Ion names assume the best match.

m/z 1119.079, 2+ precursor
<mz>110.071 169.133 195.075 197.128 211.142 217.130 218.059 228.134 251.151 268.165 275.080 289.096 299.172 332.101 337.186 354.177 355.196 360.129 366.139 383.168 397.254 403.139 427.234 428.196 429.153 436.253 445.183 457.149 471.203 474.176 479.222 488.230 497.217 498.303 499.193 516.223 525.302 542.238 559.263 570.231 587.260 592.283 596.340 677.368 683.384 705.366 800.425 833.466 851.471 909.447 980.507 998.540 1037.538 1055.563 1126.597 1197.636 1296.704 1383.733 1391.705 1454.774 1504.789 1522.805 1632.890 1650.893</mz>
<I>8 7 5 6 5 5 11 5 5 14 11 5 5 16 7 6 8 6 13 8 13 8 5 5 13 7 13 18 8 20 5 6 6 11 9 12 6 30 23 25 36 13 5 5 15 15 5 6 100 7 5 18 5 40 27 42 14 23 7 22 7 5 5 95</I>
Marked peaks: 397.254 y3+ +HLK | 498.303 y4+ +T | 683.384 y6+ +GQ | 851.471 y8+ +PA | 998.540 y9+ +F | 1055.563 y10+ +G | 1126.597 y11+ +A | 1197.636 y12+ +A | 1296.704 y13+ +V | 1383.733 y14+ +S | 1454.774 y15+ +A | 1650.893 y17+ +PV | 360.129 b4+ | 474.176 b5+ +N | 587.260 b6+ +I | 833.466 y8-H2O+ | 1632.890 y17-H2O+ | 457.149 b5-NH3+ | 570.231 b6-NH3+ | 559.263 a6+ | 169.133 internal PV-CO | 197.128 internal PV | 211.142 internal IP | 218.059 internal GC(cam) | 228.134 internal NI | 251.151 internal HL | 268.165 internal PVA | 275.080 internal C(cam)N | 289.096 internal AGC(cam) | 299.172 internal VAAG | 332.101 internal GC(cam)N | 354.177 internal PAGQ | 355.196 internal PVAS | 403.139 internal AGC(cam)N | 445.183 internal GC(cam)NI | 525.302 internal PVASVA | 592.283 internal PAGQTH | 110.071 immonium H
Leading candidate: AAGC(cam)NIPVASVAAGFPAGQTHLK
P(correct): 0.99
Competing matches: none
Modifications: carbamidomethylation on C4
Molecular formula: C98H157N29O29S
Calculated mass: 2236.1423 Da
Explained intensity: 77%
Backbone bonds with an ion: 14 of 22
Observed mass: 2236.143 Da
Residues whose order the peaks leave open: A1-C4, P7-V8, P16-A17, G18-Q19, H21-K23

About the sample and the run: The digestion used trypsin. MS used: Orbitrap Fusion Lumos.